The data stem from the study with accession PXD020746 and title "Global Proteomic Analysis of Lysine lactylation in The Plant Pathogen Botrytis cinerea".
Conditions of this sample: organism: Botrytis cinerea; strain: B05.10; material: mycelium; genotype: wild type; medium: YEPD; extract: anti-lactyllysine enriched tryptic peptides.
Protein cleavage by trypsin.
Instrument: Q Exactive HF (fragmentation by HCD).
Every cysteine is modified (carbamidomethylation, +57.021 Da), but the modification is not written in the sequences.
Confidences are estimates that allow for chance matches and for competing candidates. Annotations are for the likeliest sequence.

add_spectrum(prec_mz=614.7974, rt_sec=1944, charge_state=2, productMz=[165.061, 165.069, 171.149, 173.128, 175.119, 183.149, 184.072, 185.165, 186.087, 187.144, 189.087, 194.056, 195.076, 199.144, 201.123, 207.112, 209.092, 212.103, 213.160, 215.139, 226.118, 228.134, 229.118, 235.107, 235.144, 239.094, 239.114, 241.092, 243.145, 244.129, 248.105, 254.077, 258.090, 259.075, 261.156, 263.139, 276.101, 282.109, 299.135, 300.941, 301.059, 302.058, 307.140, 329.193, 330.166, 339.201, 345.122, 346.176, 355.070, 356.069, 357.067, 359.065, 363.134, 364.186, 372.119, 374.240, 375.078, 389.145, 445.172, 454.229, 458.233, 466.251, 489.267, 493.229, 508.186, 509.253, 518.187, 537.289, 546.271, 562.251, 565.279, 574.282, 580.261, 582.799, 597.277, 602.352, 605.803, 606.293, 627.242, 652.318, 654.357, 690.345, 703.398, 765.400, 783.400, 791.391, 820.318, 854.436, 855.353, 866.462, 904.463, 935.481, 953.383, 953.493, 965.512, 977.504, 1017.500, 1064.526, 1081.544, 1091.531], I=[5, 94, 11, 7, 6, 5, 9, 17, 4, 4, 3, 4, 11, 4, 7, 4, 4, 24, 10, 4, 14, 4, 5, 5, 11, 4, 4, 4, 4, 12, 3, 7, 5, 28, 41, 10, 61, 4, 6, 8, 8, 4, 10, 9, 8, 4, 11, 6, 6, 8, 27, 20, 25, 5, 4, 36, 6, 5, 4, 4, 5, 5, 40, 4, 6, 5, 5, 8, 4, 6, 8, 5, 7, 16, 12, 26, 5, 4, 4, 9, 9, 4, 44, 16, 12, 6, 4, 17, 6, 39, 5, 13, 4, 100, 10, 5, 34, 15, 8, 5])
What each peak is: [(261.156, "y2 +NK"), (374.240, "y3 +L"), (489.267, "y4 +D"), (602.352, "y5 +L"), (703.398, "y6 +T"), (866.462, "y7 +Y"), (953.493, "y8 +S"), (1081.544, "y9 +Q"), (276.101, "b2 +M[Oxidation]Q"), (363.134, "b3 +S"), (627.242, "b5 +YT"), (855.353, "b7 +LD"), (243.145, "y2-H2O"), (244.129, "y2-NH3"), (935.481, "y8-H2O"), (1064.526, "y9-NH3"), (212.103, "b2-CH4SO"), (258.090, "b2-H2O"), (259.075, "b2-NH3"), (299.135, "b3-CH4SO"), (345.122, "b3-H2O"), (508.186, "b4-H2O"), (248.105, "a2"), (582.799, "precursor-CH4SO++"), (187.144, "int. TL-CO"), (201.123, "int. LD-CO"), (215.139, "int. TL"), (228.134, "int. LN"), (229.118, "int. LD"), (330.166, "int. TLD"), (493.229, "int. YTLD")]
Sequence: M[Oxidation]QSYTLDLNK
Confidence: very high, 99%
Alternative assignments: nothing close
Modified residues: oxidation on M1
Molecular formula: C52H85N13O19S
Theoretical neutral mass: 1227.5805 Da
Cleavages seen: 8 of 9
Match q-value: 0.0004
Observed mass: 1227.580 Da